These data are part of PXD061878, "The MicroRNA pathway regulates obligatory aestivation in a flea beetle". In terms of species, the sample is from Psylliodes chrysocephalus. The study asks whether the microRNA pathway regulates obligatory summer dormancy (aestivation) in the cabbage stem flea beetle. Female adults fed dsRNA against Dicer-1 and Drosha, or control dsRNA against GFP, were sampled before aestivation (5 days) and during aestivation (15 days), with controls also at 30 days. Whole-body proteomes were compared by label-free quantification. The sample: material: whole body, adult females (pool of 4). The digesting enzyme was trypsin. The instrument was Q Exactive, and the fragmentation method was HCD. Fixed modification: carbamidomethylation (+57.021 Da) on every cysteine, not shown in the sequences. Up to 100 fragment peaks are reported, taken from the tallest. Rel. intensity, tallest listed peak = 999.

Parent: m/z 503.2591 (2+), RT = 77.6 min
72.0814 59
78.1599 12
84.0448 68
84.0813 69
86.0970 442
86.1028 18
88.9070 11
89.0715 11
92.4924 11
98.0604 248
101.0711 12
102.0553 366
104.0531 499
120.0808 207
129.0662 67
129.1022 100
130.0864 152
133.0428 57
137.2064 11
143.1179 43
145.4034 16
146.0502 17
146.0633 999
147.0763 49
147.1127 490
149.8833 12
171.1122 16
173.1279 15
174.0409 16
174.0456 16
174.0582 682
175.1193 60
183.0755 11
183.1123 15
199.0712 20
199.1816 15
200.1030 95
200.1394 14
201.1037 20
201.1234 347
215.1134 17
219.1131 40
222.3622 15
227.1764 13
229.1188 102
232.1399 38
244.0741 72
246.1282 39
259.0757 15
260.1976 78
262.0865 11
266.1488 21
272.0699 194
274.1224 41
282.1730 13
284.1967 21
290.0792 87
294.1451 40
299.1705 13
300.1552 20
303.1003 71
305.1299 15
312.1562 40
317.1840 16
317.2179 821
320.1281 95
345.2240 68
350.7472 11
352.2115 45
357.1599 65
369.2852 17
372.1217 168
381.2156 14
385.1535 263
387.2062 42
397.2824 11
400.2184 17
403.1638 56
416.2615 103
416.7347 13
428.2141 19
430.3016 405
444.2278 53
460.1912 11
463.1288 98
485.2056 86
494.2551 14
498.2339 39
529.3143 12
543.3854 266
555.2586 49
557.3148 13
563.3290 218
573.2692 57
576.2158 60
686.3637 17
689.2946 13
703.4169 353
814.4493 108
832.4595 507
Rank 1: [Acetyl]-MECLLGIK
Reliability: 0.99
Runners-up: none close
Mods: acetylation on the N-terminus
Calculated mass: 1004.5035 Da
Share of listed intensity explained: 72%
From protein: Proteasome subunit beta (PSYICH_LOCUS4045, A0A9P0CL60)
Position in protein: 1-8
Residues the ladder does not order: none
Fragment assignments:
mz,ion
84.0448,imm E-H2O
84.0813,imm K-NH3
86.0970,imm L/I
102.0553,imm E
104.0531,imm M
129.1022,y1-H2O
130.0864,y1-NH3
133.0428,imm C(cam)
143.1179,internal-LG-CO
146.0633,a1
147.1127,y1
171.1122,internal-LG
174.0582,b1
199.1816,internal-LL-CO
227.1764,internal-LL
246.1282,internal-CL-CO
260.1976,y2
262.0865,internal-EC-CO
272.0699,internal-EC-H2O
274.1224,internal-CL
284.1967,internal-LLG
290.0792,internal-EC
303.1003,b2
317.2179,y3
352.2115,y6++
385.1535,internal-ECL-H2O
387.2062,internal-CLL
397.2824,internal-LLGI
403.1638,internal-ECL
416.7347,y7++
430.3016,y4
444.2278,internal-CLLG
463.1288,b3
494.2551,parent-H2O++
543.3854,y5
576.2158,b4
689.2946,b5
703.4169,y6
814.4493,y7-H2O
832.4595,y7